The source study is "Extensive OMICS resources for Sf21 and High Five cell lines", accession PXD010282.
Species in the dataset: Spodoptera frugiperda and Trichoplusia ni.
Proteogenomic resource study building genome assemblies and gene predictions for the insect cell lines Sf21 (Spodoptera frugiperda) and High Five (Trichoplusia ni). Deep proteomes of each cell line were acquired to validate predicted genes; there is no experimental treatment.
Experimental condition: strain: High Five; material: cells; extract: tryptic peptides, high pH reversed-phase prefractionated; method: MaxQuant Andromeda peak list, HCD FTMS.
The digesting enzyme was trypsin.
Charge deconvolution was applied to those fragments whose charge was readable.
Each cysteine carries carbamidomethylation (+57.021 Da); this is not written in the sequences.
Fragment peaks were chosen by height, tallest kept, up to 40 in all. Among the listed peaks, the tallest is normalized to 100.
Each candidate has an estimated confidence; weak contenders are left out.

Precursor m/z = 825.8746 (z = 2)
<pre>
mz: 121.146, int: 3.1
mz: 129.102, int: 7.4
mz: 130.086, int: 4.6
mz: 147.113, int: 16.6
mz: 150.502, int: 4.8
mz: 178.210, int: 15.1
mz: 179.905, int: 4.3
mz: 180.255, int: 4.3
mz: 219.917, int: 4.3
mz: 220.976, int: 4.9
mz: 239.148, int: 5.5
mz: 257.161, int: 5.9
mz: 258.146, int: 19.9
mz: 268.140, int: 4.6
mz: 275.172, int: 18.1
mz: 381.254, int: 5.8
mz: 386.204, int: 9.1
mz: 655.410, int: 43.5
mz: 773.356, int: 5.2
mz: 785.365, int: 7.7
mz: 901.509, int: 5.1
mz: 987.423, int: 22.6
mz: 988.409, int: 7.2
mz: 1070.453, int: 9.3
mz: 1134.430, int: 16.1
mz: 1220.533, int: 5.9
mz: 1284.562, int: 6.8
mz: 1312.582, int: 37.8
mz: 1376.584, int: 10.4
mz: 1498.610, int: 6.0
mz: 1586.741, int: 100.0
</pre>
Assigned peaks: 129.102 y1-H2O, 130.086 y1-NH3, 147.113 y1, 257.161 y2-H2O, 258.146 y2-NH3, 268.140 b2, 275.172 y2, 386.204 y3-H2O, 987.423 b9, 1070.453 b10-CH4SO, 1312.582 b12-CH4SO, 1376.584 b12
Putative peptide: [Gln->pyro-Glu]-QRPGSEYGEM[Oxidation]IEQK
Confidence: fairly confident, 90%
Formula: C69H107N19O26S
Explained intensity: 39%
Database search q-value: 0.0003
Organism: Trichoplusia ni